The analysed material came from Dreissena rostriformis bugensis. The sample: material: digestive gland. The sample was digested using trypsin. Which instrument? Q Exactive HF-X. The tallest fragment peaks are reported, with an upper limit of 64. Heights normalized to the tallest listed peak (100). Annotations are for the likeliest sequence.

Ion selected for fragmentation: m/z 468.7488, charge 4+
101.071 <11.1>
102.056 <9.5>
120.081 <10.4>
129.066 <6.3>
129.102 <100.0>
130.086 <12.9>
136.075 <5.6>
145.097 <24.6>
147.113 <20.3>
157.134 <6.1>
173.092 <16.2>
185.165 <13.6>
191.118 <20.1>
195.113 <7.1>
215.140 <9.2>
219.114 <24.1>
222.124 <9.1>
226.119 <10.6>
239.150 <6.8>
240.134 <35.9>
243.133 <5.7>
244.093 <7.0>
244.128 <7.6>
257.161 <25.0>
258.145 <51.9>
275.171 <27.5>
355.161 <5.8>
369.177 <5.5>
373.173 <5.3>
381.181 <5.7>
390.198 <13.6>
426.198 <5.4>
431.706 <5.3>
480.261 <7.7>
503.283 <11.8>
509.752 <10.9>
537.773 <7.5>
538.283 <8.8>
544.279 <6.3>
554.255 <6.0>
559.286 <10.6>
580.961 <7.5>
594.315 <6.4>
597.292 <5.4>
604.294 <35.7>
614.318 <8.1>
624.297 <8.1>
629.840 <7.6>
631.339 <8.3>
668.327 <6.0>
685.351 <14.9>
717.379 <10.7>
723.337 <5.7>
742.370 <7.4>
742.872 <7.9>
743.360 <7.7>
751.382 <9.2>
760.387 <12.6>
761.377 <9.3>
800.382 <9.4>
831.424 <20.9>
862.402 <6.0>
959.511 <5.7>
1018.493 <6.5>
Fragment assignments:
147.11,y1 +K
275.17,y2 +Q
831.42,y7
959.51,y8 +K
480.26,y8^2
537.77,y9^2 +D
594.32,y10^2 +L
629.84,y11^2 +A
751.38,y13^2 +EN
243.13,b2 +IE
614.32,b5 +KEN
685.35,b6 +A
129.10,y1-H2O
130.09,y1-NH3
257.16,y2-H2O
258.15,y2-NH3
742.37,y13-H2O^2
742.87,y13-NH3^2
597.29,b5-NH3
668.33,b6-NH3
215.14,a2
101.07,imm(Q)
102.06,imm(E)
Top candidate: IEKENALDKGEQLEQK (0.99)
Mass error: +1.3 ppm
Explained intensity: 47%
Cleavages seen: 9 of 15
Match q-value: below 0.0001
From protein: Tropomyosin (DPMN_114642, A0A9D4QRY0)
Neutral mass: 1870.966 Da